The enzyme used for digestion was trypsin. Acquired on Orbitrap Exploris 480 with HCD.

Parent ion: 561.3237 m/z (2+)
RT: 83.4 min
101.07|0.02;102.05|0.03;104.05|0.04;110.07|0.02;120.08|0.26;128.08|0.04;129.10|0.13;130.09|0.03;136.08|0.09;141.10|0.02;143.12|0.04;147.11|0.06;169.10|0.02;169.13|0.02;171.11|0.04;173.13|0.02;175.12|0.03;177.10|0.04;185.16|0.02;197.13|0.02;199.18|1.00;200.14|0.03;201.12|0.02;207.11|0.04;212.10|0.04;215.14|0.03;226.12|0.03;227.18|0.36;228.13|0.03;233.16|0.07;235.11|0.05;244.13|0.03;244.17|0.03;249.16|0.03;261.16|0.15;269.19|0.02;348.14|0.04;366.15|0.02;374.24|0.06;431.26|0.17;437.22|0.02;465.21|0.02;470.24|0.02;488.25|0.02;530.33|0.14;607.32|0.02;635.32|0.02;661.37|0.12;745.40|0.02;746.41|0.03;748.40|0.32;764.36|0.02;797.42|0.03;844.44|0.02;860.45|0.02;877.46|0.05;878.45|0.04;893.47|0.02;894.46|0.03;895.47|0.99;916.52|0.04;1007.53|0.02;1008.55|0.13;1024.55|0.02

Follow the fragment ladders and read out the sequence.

The precursor appears at m/z 561.3237 with charge 2+; its neutral mass is 1120.633 Da.

y-ion series, C-terminus onward, starting at 19.018 (water plus a proton):
y1 147.11: +128.09 = K
y2 261.16: +114.05 = N
y4 431.26: +170.10 = a gap, perhaps A + V, or G + L/I
y5 530.33: +99.07 = V
y6 661.37: +131.04 = M
y8 895.47: +234.10 = a gap, perhaps A + Y, or F + S, or H + P
y9 1008.55: +113.08 = L/I
From the last y ion up to MH+: 113.09 = L/I

We read the b series from the N-terminus, starting from a proton (1.007):
b2 227.18: +226.17 = possibly L/I + L/I
b3 374.24: +147.06 = F
b? 748.40: +374.16 = an open gap
Remaining mass between the last b ion and MH+ - H2O: 355.23 = an open gap

Across the two ladders, b 374.24 to the complement of y 661.37: 87.04 = S
Across the two ladders, b 748.40 to the complement of y 431.26: 57.01 = G
Across the two ladders, b 748.40 to the complement of y 261.16: 113.09 = L/I

Matched to IIFSMVGLNK, 1120.631 Da calc. Caveat: nothing in these steps tells L from I.

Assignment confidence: very strong, 99%
Fragment ions: a2 = 199.18; y8 = 895.47; b2 = 227.18; b7 = 748.40; immonium F = 120.08; y4 = 431.26; y2 = 261.16; y5 = 530.33; y1-H2O = 129.10; y9 = 1008.55; y6 = 661.37; y1 = 147.11; b3 = 374.24; int. FS = 235.11; y8-H2O = 877.46; immonium M = 104.05; int. GL-CO = 143.12; y8-NH3 = 878.45; int. FSM-H2O = 348.14; int. GL = 171.11; int. FS-CO = 207.11; int. LN-CO = 200.14; y2-NH3 = 244.13; y1-NH3 = 130.09; int. LN = 228.13; int. FSM = 366.15; int. FSMV = 465.21